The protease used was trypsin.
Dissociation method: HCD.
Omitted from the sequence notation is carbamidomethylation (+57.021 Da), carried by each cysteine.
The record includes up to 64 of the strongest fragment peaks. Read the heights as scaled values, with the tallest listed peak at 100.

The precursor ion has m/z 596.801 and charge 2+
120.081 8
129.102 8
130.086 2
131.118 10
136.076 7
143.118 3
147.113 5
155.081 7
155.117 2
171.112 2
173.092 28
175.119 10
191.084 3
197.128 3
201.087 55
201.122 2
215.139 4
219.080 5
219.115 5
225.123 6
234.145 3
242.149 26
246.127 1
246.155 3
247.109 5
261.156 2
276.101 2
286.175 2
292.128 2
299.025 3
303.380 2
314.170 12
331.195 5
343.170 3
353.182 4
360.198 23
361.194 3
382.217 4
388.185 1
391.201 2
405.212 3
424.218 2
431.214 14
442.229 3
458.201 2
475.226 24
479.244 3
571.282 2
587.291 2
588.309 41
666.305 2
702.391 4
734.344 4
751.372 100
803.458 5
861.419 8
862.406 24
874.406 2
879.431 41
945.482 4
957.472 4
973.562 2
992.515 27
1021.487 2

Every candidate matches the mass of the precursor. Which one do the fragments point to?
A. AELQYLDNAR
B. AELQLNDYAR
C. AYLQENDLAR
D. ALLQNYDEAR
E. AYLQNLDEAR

A.

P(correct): 0.99
Peak identities: {"y6": 751.372, "b2": 201.087, "y5": 588.309, "y7": 879.431, "a2": 173.092, "y8": 992.515, "int(LQ)": 242.149, "y7-17": 862.406, "y4": 475.226, "y3": 360.198, "y7-18(2+)": 431.214, "b3": 314.170, "y1": 175.119, "y7-18": 861.419, "Y immonium": 136.076, "y6-17": 734.344, "int(LQY)": 405.212, "b4": 442.229, "y3-17": 343.170, "y2": 246.155, "b4-18": 424.218, "y5-17": 571.282, "y4-17": 458.201, "a3": 286.175, "int(QY)": 292.128}